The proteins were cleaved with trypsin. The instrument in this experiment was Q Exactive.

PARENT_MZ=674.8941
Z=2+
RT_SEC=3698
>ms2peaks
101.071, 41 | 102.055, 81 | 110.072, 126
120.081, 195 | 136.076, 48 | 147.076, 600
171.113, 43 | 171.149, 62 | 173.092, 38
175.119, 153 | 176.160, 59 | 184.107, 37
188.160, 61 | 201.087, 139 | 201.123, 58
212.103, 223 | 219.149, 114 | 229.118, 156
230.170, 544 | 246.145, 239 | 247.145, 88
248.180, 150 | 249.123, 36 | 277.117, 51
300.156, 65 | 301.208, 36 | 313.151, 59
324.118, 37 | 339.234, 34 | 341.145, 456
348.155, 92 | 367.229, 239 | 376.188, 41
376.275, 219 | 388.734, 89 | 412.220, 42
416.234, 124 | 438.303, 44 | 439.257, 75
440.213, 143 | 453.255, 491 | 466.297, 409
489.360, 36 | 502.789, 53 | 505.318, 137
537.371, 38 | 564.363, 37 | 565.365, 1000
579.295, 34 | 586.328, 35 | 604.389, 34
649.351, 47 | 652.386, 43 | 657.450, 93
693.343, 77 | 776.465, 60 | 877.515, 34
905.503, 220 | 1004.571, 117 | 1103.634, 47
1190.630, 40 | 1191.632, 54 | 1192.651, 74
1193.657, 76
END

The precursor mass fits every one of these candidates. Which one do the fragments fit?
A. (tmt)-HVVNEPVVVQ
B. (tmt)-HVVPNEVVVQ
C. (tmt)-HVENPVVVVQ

B, peptide (tmt)-HVVPNEVVVQ.

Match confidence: very high, 99%
Peak annotations: immonium Q (101.071), immonium E (102.055), immonium H (110.072), y1 (147.076), internal PN-CO (184.107), internal PN (212.103), y2-NH3 (229.118), whole tag (230.170), y2 (246.145), a1 (339.234), internal PNE (341.145), b1 (367.229), b5++ (388.734), a2 (438.303), internal VPNE (440.213), b6++ (453.255), b2 (466.297), b7++ (502.789), a3 (537.371), b3 (565.365), b5 (776.465), b6 (905.503), b7 (1004.571), b8 (1103.634)